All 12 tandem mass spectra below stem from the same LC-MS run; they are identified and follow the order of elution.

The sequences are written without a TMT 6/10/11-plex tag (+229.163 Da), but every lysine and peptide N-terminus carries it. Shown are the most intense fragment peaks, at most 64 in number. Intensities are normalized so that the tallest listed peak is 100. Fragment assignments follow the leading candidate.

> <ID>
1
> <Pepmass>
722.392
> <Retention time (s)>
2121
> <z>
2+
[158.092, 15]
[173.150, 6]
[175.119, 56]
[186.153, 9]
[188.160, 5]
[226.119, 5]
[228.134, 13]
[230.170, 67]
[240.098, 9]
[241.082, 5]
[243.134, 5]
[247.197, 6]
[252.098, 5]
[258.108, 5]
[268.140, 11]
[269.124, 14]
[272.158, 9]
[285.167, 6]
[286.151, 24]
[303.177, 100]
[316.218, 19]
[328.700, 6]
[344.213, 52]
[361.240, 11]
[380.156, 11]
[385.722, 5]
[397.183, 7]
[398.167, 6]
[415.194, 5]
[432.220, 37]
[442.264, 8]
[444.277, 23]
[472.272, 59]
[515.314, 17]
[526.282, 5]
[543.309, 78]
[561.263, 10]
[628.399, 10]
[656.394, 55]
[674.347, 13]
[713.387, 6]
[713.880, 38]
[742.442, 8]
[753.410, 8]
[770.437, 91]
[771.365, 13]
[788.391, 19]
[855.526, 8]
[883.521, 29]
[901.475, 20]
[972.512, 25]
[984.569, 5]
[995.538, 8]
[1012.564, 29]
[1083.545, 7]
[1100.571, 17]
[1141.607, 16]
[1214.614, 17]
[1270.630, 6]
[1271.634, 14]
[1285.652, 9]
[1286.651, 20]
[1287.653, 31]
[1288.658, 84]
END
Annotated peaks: [(158.092, "y1-NH3+"), (175.119, "y1+"), (228.134, "internal LN"), (230.170, "tag ion"), (240.098, "internal EQ-H2O"), (243.134, "internal LE"), (258.108, "internal EQ"), (285.167, "y2-H2O+"), (286.151, "y2-NH3+"), (303.177, "y2+"), (316.218, "a1+"), (344.213, "b1+"), (415.194, "y3-NH3+"), (432.220, "y3+"), (444.277, "a2+"), (472.272, "b2+"), (515.314, "a3+"), (526.282, "b3-NH3+"), (543.309, "b3+"), (561.263, "y4+"), (628.399, "a4+"), (656.394, "b4+"), (674.347, "y5+"), (713.387, "precursor-H2O++"), (713.880, "precursor-NH3++"), (742.442, "a5+"), (753.410, "b5-NH3+"), (770.437, "b5+"), (771.365, "y6-NH3+"), (788.391, "y6+"), (855.526, "a6+"), (883.521, "b6+"), (901.475, "y7+"), (972.512, "y8+"), (984.569, "a7+"), (995.538, "b7-NH3+"), (1012.564, "b7+"), (1083.545, "y9-NH3+"), (1100.571, "y9+"), (1141.607, "b8+")]
Best candidate: NQALNLEEQR
Confidence: 99%
Also possible: none close
Mods: only the fixed ones; Cleavages seen: 9 of 9; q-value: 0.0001; Observed mass: 1442.769 Da; Order not fixed by the main ion series: none

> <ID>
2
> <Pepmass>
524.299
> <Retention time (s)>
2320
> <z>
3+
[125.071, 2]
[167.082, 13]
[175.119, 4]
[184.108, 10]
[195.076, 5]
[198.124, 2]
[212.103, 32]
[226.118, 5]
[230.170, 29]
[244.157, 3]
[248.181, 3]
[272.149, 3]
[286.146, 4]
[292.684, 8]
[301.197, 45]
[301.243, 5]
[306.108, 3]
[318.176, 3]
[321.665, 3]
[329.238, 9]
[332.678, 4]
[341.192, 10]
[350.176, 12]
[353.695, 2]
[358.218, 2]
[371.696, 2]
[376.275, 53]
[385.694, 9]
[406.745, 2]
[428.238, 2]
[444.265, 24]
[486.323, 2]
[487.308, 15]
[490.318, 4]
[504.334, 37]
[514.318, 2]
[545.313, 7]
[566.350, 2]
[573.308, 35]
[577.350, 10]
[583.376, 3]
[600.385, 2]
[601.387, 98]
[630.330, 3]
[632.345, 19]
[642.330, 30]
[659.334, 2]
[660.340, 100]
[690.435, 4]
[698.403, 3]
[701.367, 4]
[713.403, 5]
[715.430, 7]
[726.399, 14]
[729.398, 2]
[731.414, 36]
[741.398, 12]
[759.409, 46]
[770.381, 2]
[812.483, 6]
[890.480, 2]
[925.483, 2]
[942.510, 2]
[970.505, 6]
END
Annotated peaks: [(184.108, "internal PN-CO"), (198.124, "internal PQ-CO"), (212.103, "internal PN"), (226.118, "internal PQ"), (230.170, "tag ion"), (244.157, "y2-NH3++"), (292.684, "y3-NH3++"), (301.197, "y3++"), (301.243, "a1+"), (329.238, "b1+"), (358.218, "y4++"), (376.275, "y1+"), (406.745, "y5++"), (444.265, "b2+"), (486.323, "y2-H2O+"), (487.308, "y2-NH3+"), (504.334, "y2+"), (545.313, "a3+"), (573.308, "b3+"), (583.376, "y3-H2O+"), (601.387, "y3+"), (632.345, "a4+"), (642.330, "b4-H2O+"), (660.340, "b4+"), (698.403, "y4-NH3+"), (715.430, "y4+"), (731.414, "a5+"), (741.398, "b5-H2O+"), (759.409, "b5+"), (812.483, "y5+"), (942.510, "a7+"), (970.505, "b7+")]
Best candidate: VDESVPNPQK
Confidence: 99%
Also possible: none close
Mods: only the fixed ones; Cleavages seen: 9 of 9; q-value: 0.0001; Observed mass: 1569.875 Da; Order not fixed by the main ion series: none

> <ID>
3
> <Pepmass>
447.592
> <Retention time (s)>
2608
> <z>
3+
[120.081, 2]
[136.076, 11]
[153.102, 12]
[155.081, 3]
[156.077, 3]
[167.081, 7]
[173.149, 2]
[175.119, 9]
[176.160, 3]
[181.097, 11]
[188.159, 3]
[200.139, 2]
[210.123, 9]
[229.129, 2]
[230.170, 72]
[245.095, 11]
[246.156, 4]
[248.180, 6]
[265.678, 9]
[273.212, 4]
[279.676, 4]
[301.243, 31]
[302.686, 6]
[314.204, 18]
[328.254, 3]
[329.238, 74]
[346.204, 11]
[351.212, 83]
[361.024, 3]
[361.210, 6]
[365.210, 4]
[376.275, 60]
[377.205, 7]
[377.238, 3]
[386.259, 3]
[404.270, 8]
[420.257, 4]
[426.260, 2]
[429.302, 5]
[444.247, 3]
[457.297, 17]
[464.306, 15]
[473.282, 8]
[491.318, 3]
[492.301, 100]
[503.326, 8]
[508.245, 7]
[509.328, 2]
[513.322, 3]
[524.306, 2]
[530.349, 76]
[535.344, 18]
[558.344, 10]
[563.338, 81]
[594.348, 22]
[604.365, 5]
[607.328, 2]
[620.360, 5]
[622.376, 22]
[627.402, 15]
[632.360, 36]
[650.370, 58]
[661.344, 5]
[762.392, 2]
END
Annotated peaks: [(136.076, "Y immonium"), (230.170, "tag ion"), (245.095, "internal PM(ox)"), (301.243, "a1+"), (314.204, "y4-CH4SO++"), (329.238, "b1+"), (346.204, "y4++"), (376.275, "y1+"), (426.260, "precursor-CH4SO+++"), (429.302, "y2-H2O+"), (464.306, "a2+"), (492.301, "b2+"), (530.349, "y3-CH4SO+"), (535.344, "a3+"), (563.338, "b3+"), (594.348, "y3+"), (622.376, "a4+"), (627.402, "y4-CH4SO+"), (632.360, "b4-H2O+"), (650.370, "b4+")]
Best candidate: VYASPM(ox)AK
Confidence: 98%
Also possible: none close
Mods: oxidation on M6; Cleavages seen: 6 of 7; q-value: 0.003; Protein: dihydrolipoyllysine-residue acetyltransferase (Dlat, Q9VM14); Protein positions: 225-232; Observed mass: 1339.754 Da; Order not fixed by the main ion series: M6-A7

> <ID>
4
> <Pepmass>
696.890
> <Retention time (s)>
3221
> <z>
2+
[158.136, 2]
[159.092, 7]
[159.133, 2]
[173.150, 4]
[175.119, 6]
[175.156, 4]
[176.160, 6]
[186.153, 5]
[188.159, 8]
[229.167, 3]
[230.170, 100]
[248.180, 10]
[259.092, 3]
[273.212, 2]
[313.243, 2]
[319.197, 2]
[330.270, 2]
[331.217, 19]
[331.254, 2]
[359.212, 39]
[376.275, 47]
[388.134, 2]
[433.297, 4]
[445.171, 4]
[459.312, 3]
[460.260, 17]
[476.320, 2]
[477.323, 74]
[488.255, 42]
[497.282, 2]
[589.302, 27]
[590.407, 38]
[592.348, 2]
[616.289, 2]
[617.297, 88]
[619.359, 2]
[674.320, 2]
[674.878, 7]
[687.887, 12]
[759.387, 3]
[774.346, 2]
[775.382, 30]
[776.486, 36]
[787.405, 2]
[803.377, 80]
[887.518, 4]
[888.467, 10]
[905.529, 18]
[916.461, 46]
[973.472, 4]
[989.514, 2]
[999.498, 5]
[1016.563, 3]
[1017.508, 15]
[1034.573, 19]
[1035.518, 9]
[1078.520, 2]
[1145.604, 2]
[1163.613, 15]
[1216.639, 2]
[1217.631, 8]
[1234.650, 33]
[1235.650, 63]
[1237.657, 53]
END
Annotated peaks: [(159.092, "W immonium"), (230.170, "tag ion"), (259.092, "internal EE"), (331.217, "a1+"), (359.212, "b1+"), (376.275, "y1+"), (445.171, "internal EEW"), (459.312, "y2-H2O+"), (460.260, "a2+"), (477.323, "y2+"), (488.255, "b2+"), (589.302, "a3+"), (590.407, "y3+"), (617.297, "b3+"), (687.887, "precursor-H2O++"), (775.382, "a4+"), (776.486, "y4+"), (803.377, "b4+"), (887.518, "y5-H2O+"), (888.467, "a5+"), (905.529, "y5+"), (916.461, "b5+"), (989.514, "a6+"), (999.498, "b6-H2O+"), (1016.563, "y6-H2O+"), (1017.508, "b6+"), (1034.573, "y6+")]
Best candidate: EEEWITK
Confidence: 99%
Also possible: none close
Mods: only the fixed ones; Cleavages seen: 6 of 6; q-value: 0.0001; Protein: Chascon, isoform D (chas, X2JE77); Protein positions: 246-252; Observed mass: 1391.765 Da; Order not fixed by the main ion series: none

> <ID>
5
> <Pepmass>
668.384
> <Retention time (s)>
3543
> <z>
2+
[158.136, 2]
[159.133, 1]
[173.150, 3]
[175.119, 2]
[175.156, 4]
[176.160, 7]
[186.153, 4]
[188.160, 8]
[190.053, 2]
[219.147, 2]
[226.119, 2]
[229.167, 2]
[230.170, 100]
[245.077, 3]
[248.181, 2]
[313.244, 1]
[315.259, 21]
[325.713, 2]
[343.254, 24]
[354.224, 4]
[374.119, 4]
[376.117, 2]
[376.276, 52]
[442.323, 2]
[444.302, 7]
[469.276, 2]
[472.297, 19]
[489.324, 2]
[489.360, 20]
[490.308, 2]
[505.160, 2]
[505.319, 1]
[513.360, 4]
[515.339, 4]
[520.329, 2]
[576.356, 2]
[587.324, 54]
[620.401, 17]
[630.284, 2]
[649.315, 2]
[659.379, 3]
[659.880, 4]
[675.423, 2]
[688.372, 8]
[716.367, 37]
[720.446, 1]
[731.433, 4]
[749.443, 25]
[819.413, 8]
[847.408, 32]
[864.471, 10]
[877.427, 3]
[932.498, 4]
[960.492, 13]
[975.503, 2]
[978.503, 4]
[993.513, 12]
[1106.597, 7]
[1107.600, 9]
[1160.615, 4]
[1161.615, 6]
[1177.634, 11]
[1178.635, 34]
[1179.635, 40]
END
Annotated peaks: [(230.170, "tag ion"), (245.077, "internal ED"), (315.259, "a1+"), (343.254, "b1+"), (374.119, "internal EDE"), (376.117, "internal DEM"), (376.276, "y1+"), (444.302, "a2+"), (472.297, "b2+"), (489.360, "y2+"), (505.160, "internal EDEM"), (587.324, "b3+"), (620.401, "y3+"), (659.379, "precursor-H2O++"), (659.880, "precursor-H2O++ M+1"), (688.372, "a4+"), (716.367, "b4+"), (731.433, "y4-H2O+"), (749.443, "y4+"), (819.413, "a5+"), (847.408, "b5+"), (864.471, "y5+"), (932.498, "a6+"), (960.492, "b6+"), (975.503, "y6-H2O+"), (993.513, "y6+")]
Best candidate: LEDEMIK
Confidence: 99%
Also possible: none close
Mods: only the fixed ones; Cleavages seen: 6 of 6; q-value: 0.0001; Observed mass: 1334.753 Da; Order not fixed by the main ion series: none

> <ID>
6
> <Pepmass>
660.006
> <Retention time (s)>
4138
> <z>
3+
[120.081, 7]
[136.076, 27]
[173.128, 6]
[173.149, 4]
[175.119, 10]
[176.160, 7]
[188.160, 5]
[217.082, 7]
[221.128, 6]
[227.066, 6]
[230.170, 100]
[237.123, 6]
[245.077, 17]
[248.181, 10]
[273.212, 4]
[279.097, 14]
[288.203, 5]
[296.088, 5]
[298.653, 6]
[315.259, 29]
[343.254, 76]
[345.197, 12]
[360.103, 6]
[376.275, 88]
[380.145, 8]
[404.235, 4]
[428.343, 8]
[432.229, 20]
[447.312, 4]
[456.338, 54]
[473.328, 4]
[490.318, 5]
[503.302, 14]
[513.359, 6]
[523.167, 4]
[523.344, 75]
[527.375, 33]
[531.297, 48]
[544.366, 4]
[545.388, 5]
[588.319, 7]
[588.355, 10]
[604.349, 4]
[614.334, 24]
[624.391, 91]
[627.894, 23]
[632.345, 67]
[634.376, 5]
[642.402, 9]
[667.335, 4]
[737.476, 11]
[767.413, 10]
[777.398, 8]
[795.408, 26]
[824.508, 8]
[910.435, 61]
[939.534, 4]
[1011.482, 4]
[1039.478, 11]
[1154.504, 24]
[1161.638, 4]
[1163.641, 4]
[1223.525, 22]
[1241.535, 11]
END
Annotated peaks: [(120.081, "F immonium"), (136.076, "Y immonium"), (217.082, "internal DE-CO"), (227.066, "internal DE-H2O"), (230.170, "tag ion"), (245.077, "internal DE"), (279.097, "internal YD"), (345.197, "b1+"), (360.103, "internal DED"), (376.275, "y1+"), (380.145, "internal TYD"), (404.235, "a2+"), (432.229, "b2+"), (503.302, "a3+"), (523.167, "internal YDED"), (523.344, "y2+"), (531.297, "b3+"), (604.349, "a4+"), (614.334, "b4-H2O+"), (624.391, "y3+"), (632.345, "b4+"), (737.476, "y4+"), (767.413, "a5+"), (777.398, "b5-H2O+"), (795.408, "b5+"), (824.508, "y5+"), (910.435, "b6+"), (939.534, "y6+"), (1011.482, "a7+"), (1039.478, "b7+"), (1154.504, "b8+"), (1223.525, "b9-H2O+"), (1241.535, "b9+")]
Best candidate: DSVTYDEDSLTFK
Confidence: 99%
Also possible: none close
Mods: only the fixed ones; Cleavages seen: 12 of 12; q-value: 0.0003; Protein: Titin (sls, Q9I7U4); Protein positions: 16368-16380; Observed mass: 1976.996 Da; Order not fixed by the main ion series: none

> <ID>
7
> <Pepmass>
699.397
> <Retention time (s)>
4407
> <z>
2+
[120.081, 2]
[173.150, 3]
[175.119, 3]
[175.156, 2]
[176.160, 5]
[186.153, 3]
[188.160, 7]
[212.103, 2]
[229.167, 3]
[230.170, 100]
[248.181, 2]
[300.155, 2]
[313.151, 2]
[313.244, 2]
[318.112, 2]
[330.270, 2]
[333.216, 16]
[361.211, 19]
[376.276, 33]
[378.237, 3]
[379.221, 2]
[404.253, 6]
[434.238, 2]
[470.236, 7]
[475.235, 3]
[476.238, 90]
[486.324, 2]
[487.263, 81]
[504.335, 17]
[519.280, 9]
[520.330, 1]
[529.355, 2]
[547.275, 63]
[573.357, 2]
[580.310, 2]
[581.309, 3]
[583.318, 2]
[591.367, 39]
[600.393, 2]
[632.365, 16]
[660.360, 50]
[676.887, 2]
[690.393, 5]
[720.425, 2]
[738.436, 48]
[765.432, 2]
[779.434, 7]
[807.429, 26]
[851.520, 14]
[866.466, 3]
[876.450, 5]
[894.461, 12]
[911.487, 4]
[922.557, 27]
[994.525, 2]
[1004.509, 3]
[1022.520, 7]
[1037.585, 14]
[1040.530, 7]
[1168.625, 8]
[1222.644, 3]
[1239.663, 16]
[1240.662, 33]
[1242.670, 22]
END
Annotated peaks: [(120.081, "F immonium"), (230.170, "tag ion"), (300.155, "internal DAI"), (333.216, "a1+"), (361.211, "b1+"), (376.276, "y1+"), (476.238, "b2+"), (486.324, "y2-H2O+"), (504.335, "y2+"), (519.280, "a3+"), (547.275, "b3+"), (573.357, "y3-H2O+"), (591.367, "y3+"), (632.365, "a4+"), (660.360, "b4+"), (690.393, "precursor-H2O++"), (720.425, "y4-H2O+"), (738.436, "y4+"), (779.434, "a5+"), (807.429, "b5+"), (851.520, "y5+"), (866.466, "a6+"), (876.450, "b6-H2O+"), (894.461, "b6+"), (922.557, "y6+"), (994.525, "a7+"), (1004.509, "b7-H2O+"), (1022.520, "b7+"), (1037.585, "y7+")]
Best candidate: MDAIFSQK
Confidence: 99%
Also possible: none close
Mods: only the fixed ones; Cleavages seen: 7 of 7; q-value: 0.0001; Observed mass: 1396.779 Da; Order not fixed by the main ion series: none

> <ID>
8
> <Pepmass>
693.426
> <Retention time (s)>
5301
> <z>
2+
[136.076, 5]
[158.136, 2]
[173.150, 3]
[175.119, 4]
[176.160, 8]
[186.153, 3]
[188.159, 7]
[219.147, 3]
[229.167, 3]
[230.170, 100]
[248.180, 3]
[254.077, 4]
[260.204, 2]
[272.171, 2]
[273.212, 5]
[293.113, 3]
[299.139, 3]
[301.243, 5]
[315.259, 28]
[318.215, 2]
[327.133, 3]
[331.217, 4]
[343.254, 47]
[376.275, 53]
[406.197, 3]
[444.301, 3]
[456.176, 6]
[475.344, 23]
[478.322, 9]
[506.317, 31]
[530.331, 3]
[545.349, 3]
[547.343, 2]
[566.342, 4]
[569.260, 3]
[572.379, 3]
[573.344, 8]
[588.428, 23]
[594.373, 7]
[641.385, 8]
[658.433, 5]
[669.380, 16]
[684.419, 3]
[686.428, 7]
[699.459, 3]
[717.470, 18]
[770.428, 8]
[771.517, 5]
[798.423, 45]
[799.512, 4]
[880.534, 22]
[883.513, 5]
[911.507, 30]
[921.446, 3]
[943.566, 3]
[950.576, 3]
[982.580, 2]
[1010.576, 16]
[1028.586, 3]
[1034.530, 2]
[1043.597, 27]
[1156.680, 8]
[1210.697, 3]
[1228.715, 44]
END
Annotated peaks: [(136.076, "Y immonium"), (230.170, "tag ion"), (293.113, "internal YE"), (299.139, "internal YY-CO"), (315.259, "a1+"), (327.133, "internal YY"), (343.254, "b1+"), (376.275, "y1+"), (406.197, "internal YEL"), (456.176, "internal YYE"), (475.344, "y2+"), (478.322, "a2+"), (506.317, "b2+"), (569.260, "internal YYEL"), (588.428, "y3+"), (641.385, "a3+"), (669.380, "b3+"), (684.419, "precursor-H2O++"), (699.459, "y4-H2O+"), (717.470, "y4+"), (770.428, "a4+"), (798.423, "b4+"), (880.534, "y5+"), (883.513, "a5+"), (911.507, "b5+"), (982.580, "a6+"), (1010.576, "b6+"), (1043.597, "y6+")]
Best candidate: LYYELVK
Confidence: 99%
Also possible: none close
Mods: only the fixed ones; Cleavages seen: 6 of 6; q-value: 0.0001; Protein: Accessory gland protein Acp53Ea (Acp53Ea, O46199); Protein positions: 78-84; Observed mass: 1384.837 Da; Order not fixed by the main ion series: none

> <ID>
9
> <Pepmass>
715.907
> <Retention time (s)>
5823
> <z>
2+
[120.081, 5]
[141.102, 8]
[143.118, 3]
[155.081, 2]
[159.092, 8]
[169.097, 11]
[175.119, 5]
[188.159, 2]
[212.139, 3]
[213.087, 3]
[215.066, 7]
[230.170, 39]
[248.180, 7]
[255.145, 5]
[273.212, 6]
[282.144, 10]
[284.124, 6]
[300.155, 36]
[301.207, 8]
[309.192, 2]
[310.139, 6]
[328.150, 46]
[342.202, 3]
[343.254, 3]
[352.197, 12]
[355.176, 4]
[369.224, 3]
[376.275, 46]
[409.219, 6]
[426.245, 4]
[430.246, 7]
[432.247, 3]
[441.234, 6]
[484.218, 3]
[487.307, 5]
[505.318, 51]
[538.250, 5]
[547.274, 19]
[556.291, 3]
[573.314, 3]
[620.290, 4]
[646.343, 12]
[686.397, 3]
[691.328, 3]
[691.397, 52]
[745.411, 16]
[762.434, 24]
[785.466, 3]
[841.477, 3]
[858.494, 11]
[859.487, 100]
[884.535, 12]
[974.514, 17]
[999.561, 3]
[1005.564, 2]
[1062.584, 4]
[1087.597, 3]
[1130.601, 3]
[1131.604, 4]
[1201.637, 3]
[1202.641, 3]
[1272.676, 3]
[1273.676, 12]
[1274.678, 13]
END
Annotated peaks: [(120.081, "F immonium"), (175.119, "y1+"), (230.170, "tag ion"), (255.145, "y2-NH3+"), (273.212, "a1+"), (301.207, "b1+"), (352.197, "y3-NH3+"), (369.224, "y3+"), (409.219, "y4-NH3+"), (426.245, "y4+"), (432.247, "b2+"), (547.274, "b3+"), (556.291, "y5-NH3+"), (573.314, "y5+"), (646.343, "b4+"), (686.397, "y6+"), (745.411, "b5+"), (785.466, "y7+"), (858.494, "b6+"), (884.535, "y8+"), (999.561, "y9+"), (1005.564, "b7+"), (1062.584, "b8+"), (1130.601, "y10+"), (1131.604, "y10+ M+1")]
Best candidate: AMDVVLFGPPR
Confidence: 99%
Also possible: none close
Mods: only the fixed ones; Cleavages seen: 9 of 10; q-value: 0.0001; Observed mass: 1429.799 Da; Order not fixed by the main ion series: none

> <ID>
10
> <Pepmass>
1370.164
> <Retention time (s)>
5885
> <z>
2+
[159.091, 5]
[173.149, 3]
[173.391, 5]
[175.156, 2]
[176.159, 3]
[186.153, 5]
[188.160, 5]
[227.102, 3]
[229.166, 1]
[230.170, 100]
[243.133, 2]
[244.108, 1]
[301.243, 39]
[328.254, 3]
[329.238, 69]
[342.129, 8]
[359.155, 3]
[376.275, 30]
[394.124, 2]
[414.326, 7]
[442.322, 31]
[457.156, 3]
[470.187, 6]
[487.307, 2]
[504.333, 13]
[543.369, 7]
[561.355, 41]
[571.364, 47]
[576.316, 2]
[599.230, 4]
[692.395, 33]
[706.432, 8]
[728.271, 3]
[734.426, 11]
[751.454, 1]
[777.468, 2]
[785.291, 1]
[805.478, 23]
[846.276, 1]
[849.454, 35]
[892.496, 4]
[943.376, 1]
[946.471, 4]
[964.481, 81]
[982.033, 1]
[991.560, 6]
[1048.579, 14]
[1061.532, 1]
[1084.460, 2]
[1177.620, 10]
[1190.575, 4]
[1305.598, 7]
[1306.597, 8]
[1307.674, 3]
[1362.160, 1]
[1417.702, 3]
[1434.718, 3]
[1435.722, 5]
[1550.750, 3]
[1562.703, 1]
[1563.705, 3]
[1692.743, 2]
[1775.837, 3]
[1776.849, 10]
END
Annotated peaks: [(159.091, "W immonium"), (227.102, "internal PE"), (230.170, "tag ion"), (243.133, "internal IE"), (244.108, "internal GW"), (301.243, "a1+"), (329.238, "b1+"), (342.129, "internal DPE"), (376.275, "y1+"), (394.124, "internal YDD"), (414.326, "a2+"), (442.322, "b2+"), (457.156, "internal DDPE"), (470.187, "internal PEDQ"), (487.307, "y2-NH3+"), (504.333, "y2+"), (543.369, "a3+"), (561.355, "y3+"), (571.364, "b3+"), (599.230, "internal PEDQE"), (692.395, "y4+"), (706.432, "a4+"), (728.271, "internal PEDQEE"), (734.426, "b4+"), (805.478, "y5+"), (849.454, "b5+"), (946.471, "b6-H2O+"), (964.481, "b6+"), (991.560, "y6+"), (1048.579, "y7+"), (1061.532, "b7+"), (1177.620, "y8+"), (1190.575, "b8+"), (1305.598, "b9+"), (1306.597, "b9+ M+1"), (1417.702, "y10-NH3+"), (1434.718, "y10+"), (1435.722, "y10+ M+1"), (1562.703, "b11+"), (1775.837, "y13+")]
Best candidate: VIEYDDPEDQEEGWLMGQK
Confidence: 99%
Also possible: none close
Mods: only the fixed ones; Cleavages seen: 17 of 18; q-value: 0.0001; Protein: Amphiphysin (Amph, Q7KLE5); Protein positions: 567-585; Observed mass: 2738.313 Da; Order not fixed by the main ion series: Q10-E11

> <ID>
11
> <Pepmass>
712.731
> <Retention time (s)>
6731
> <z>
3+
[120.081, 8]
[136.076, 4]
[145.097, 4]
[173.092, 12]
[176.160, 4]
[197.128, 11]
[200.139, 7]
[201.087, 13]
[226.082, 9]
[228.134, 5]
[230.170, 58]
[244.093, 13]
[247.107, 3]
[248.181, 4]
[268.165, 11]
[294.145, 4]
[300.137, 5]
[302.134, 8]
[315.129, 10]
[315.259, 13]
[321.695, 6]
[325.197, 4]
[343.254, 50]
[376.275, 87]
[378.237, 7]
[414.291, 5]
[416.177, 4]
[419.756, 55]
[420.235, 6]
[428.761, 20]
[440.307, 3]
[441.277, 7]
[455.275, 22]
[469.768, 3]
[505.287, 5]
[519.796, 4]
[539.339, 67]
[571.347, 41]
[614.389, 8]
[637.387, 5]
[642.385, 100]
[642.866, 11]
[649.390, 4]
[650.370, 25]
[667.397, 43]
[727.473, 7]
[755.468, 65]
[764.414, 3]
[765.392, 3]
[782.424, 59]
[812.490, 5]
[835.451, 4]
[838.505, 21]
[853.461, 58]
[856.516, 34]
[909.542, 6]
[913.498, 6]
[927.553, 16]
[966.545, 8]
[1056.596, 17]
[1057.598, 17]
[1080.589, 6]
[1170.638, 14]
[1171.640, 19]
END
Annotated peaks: [(136.076, "Y immonium"), (145.097, "internal TA-CO"), (173.092, "internal TA"), (200.139, "internal NL-CO"), (201.087, "internal AE"), (226.082, "internal EN-H2O"), (228.134, "internal NL"), (230.170, "tag ion"), (244.093, "internal EN"), (300.137, "internal PMA"), (302.134, "internal TAE"), (315.129, "internal AEN"), (315.259, "a1+"), (343.254, "b1+"), (376.275, "y1+"), (416.177, "internal TAEN"), (440.307, "b2+"), (539.339, "y2+"), (571.347, "b3+"), (614.389, "a4+"), (642.385, "b4+"), (649.390, "y3-H2O+"), (650.370, "y3-NH3+"), (667.397, "y3+"), (727.473, "a5+"), (755.468, "b5+"), (764.414, "y4-H2O+"), (765.392, "y4-NH3+"), (782.424, "y4+"), (835.451, "y5-H2O+"), (838.505, "b6-H2O+"), (853.461, "y5+"), (856.516, "b6+"), (909.542, "b7-H2O+"), (927.553, "b7+"), (966.545, "y6+"), (1056.596, "b8+"), (1057.598, "b8+ M+1"), (1080.589, "y7+"), (1170.638, "b9+"), (1171.640, "b9+ M+1")]
Best candidate: LPMALTAENLADQYK
Confidence: 99%
Also possible: none close
Mods: only the fixed ones; Cleavages seen: 14 of 14; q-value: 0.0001; Protein: HL08109p (Acaa, Q9VL70); Protein positions: 161-175; Observed mass: 2135.171 Da; Order not fixed by the main ion series: none

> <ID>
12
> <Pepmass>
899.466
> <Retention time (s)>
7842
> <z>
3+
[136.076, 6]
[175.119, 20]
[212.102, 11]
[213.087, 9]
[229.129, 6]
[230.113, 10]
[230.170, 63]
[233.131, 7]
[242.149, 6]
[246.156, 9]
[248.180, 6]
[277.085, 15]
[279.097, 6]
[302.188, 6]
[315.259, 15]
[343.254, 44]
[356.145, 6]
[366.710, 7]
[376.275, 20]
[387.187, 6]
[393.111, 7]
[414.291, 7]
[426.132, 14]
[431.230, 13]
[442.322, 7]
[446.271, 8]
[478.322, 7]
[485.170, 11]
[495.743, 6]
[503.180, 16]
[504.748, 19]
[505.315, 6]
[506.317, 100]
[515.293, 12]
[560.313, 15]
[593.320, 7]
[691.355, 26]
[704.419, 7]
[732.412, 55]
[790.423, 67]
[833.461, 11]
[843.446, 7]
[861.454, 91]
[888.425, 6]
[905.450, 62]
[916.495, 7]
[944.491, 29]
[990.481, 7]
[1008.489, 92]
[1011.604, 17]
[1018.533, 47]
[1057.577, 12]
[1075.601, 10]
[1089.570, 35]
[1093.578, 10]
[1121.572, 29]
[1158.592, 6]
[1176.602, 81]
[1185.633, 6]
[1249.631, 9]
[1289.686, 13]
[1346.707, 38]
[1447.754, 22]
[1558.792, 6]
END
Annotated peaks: [(136.076, "Y immonium"), (175.119, "y1+"), (212.102, "internal QT-H2O"), (229.129, "y2-NH3+"), (230.113, "internal QT"), (230.170, "tag ion"), (242.149, "internal IQ"), (246.156, "y2+"), (277.085, "internal EM(ox)"), (315.259, "a1+"), (343.254, "b1+"), (356.145, "internal PEE"), (387.187, "internal SAID"), (446.271, "y4+"), (478.322, "a2+"), (503.180, "internal PEEM(ox)"), (506.317, "b2+"), (560.313, "y5+"), (691.355, "y6+"), (704.419, "a4+"), (732.412, "b4+"), (790.423, "y7+"), (833.461, "a5+"), (843.446, "b5-H2O+"), (861.454, "b5+"), (888.425, "y8-NH3+"), (905.450, "y8+"), (944.491, "b6-CH4SO+"), (990.481, "b6-H2O+"), (1008.489, "b6+"), (1018.533, "y9+"), (1057.577, "b7-CH4SO+"), (1089.570, "y10+"), (1093.578, "a7+"), (1121.572, "b7+"), (1158.592, "y11-H2O+"), (1176.602, "y11+"), (1185.633, "b8-CH4SO+"), (1249.631, "b8+"), (1289.686, "y12+"), (1346.707, "y13+"), (1447.754, "y14+"), (1558.792, "y15-NH3+")]
Best candidate: IYPEEM(ox)IQTGISAIDVMNSIAR
Confidence: 99%
Also possible: none close
Mods: oxidation on M6; Cleavages seen: 19 of 21; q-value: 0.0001; Protein: V-type proton ATPase subunit B (Vha55, P31409); Protein positions: 143-164; Observed mass: 2695.376 Da; Order not fixed by the main ion series: P3-E4, S19-I20

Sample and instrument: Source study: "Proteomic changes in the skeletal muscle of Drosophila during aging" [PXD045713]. The sample analysed here came from Drosophila melanogaster. The protease here was trypsin. The instrument was Orbitrap Fusion, and the fragmentation method was HCD.